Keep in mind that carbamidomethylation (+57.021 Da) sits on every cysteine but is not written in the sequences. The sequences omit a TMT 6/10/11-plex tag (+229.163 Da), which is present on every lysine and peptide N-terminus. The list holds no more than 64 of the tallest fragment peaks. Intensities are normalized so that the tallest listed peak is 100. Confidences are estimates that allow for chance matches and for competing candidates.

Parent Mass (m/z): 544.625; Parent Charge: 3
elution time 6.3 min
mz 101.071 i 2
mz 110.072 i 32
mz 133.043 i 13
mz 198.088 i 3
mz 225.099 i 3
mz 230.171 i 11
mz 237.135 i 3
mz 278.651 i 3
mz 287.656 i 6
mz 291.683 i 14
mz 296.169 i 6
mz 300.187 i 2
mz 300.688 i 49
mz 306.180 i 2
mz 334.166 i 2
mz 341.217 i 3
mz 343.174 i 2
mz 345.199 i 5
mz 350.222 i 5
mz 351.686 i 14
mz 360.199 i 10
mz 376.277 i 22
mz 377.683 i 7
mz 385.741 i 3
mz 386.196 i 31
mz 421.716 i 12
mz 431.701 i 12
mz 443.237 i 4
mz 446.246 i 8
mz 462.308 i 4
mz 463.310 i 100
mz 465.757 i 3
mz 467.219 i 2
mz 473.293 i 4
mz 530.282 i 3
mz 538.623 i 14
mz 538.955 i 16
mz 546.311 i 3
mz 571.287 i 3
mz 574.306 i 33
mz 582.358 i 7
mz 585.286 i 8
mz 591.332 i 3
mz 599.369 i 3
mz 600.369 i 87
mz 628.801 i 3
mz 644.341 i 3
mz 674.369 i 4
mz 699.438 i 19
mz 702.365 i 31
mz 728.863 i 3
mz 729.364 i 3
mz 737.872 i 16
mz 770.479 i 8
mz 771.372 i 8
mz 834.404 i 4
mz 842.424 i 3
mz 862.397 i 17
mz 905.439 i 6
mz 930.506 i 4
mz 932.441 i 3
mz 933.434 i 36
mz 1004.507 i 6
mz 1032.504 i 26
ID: DTQQCAVHSK
Certainty: 99%
Modified residues: only the fixed ones
Monoisotopic mass: 1630.8503 Da
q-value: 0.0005
Source protein: C2 domain-containing protein (CHLRE_02g110350v5, A0A2K3E2Y6)
Location: 99-108
Precursor neutral mass: 1630.853 Da
Peaks accounted for:
mz,ion
101.071,Q immonium
110.072,H immonium
133.043,C(cam) immonium
225.099,int HS
230.171,whole tag
237.135,int VH
291.683,y3-H2O++
300.688,y3++
341.217,y4-H2O++
345.199,b1
350.222,y4++
376.277,y1
385.741,y5++
446.246,b2
463.310,y2
465.757,y6++
538.623,parent-H2O+++
538.955,parent-NH3+++
546.311,a3
574.306,b3
582.358,y3-H2O
585.286,b8++
600.369,y3
628.801,b9++
644.341,y9++
674.369,a4
699.438,y4
702.365,b4
770.479,y5
834.404,a5
862.397,b5
905.439,a6
930.506,y6
933.434,b6
1004.507,a7
1032.504,b7

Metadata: Material from Chlamydomonas reinhardtii was analysed. Sample conditions: material: extracellular vesicles from culture medium. Protease for the digest: trypsin. Mass spectrometer: Orbitrap Fusion. Fragmentation method: HCD.